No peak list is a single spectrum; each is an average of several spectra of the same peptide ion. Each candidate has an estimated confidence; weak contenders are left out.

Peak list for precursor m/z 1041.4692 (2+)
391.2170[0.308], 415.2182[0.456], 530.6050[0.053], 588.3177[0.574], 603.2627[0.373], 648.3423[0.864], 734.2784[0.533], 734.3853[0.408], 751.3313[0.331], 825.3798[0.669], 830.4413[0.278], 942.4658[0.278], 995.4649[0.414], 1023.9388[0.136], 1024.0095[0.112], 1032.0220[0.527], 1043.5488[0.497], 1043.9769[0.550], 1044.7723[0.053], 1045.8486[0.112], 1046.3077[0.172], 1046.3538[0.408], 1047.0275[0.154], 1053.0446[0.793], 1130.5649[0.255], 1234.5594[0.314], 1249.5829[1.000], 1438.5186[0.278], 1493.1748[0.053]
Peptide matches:
#1 TAGHHDDAFSTFFSQTGAGK [90%]
Matched intensity: 32%
Bond coverage: 6 of 19
Protein: Tubulin alpha-3 chain (TUBA3, P22275)
Protein positions: 41-60
Species: Zea mays
Residues whose order the peaks leave open: T1-D7, A8-F9, S14-Q15, T16-K20
Peak annotations:
y7: 648.3423
b15++: 825.3798
b7: 734.2784
y10: 1043.5488
y5-H2O: 415.2182
y9: 942.4658
y11: 1130.5649

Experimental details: Species: Zea mays. Spectra were acquired by CID fragmentation.